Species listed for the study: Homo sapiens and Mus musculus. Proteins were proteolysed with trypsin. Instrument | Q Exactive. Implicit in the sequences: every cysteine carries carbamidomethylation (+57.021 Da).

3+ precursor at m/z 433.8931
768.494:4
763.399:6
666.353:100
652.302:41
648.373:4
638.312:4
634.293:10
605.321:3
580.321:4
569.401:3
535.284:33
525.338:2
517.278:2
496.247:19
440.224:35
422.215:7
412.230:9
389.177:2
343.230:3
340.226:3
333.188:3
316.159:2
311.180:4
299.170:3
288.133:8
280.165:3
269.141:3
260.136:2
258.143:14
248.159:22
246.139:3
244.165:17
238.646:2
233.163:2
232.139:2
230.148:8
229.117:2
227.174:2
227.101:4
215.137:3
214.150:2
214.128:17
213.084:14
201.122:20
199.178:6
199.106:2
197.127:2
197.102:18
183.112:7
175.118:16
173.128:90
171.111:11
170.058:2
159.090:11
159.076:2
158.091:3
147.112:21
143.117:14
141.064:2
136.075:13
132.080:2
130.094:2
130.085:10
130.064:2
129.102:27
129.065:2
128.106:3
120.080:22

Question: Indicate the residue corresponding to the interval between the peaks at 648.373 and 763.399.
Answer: The difference is 115.026, which corresponds to aspartate (D), residue mass 115.027.

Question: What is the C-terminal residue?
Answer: Lysine (K).

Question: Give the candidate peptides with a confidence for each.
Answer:
- GRPEPDITWTK - 99%

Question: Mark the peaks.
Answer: y1 147.112, y2 248.159, y4 535.284, y5 648.373, y6 763.399, b2 214.128, b3 311.180, b4 440.224, b5^2+ 269.141, b6 652.302, y1-H2O 129.102, y1-NH3 130.085, y2-H2O 230.148, y4-H2O 517.278, b2-NH3 197.102, b4-H2O 422.215, b5-H2O^2+ 260.136, b6-H2O 634.293, a4 412.230, int TWT 389.177, W immonium 159.090

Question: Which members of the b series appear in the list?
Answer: b2, b3, b4, b5 and b6.

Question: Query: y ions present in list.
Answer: y1, y2, y4, y5 and y6.

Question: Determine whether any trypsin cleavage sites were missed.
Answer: No missed cleavages.